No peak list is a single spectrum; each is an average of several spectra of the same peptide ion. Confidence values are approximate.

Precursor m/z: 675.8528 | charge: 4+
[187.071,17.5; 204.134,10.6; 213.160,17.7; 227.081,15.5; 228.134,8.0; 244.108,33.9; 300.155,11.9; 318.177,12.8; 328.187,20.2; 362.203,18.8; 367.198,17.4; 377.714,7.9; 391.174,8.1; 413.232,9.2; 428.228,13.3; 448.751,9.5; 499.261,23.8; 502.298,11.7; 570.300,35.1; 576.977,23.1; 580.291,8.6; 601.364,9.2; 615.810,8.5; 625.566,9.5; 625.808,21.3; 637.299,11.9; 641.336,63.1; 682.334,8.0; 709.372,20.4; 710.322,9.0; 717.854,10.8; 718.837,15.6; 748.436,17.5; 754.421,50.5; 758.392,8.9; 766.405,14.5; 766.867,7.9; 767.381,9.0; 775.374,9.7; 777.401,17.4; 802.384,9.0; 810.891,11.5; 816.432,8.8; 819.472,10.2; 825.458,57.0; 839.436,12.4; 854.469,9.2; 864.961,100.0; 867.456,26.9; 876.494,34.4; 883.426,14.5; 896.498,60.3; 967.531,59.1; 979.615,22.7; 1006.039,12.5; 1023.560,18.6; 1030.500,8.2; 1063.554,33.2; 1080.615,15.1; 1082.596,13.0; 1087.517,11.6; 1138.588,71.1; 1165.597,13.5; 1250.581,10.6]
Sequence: AIWGFN[Deamidated]GTERPGAVYLAAALAAHSQK (99%)
Modifications: deamidation on N6
Molecular formula: C123H186N34O35
Theoretical neutral mass: 2699.3820 Da
Matched intensity: 46%
Backbone bonds with an ion: 13 of 25
From protein: L-fucose isomerase (fucI, P69922)
Protein positions: 106-131
Order not fixed by the main ion series: A1-W3, G7-Y15, S24-K26
Fragment assignments: {"641.34": "y6", "896.50": "y9", "967.53": "y10", "825.46": "y8", "754.42": "y7", "570.30": "y5", "244.11": "internal-WG", "1063.55": "y21^2", "499.26": "y4", "709.37": "y21^3", "362.20": "y3", "777.40": "y23^3", "1080.62": "y11", "1165.60": "y23^2", "428.23": "b4", "1006.04": "y20^2", "810.89": "b15^2", "448.75": "y9^2", "413.23": "y8^2", "802.38": "b15-NH3^2", "758.39": "y22^3", "391.17": "internal-WGF", "228.13": "internal-GAV", "377.71": "y7^2"}

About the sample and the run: The sample is from Escherichia coli. MS/MS fragmentation: HCD.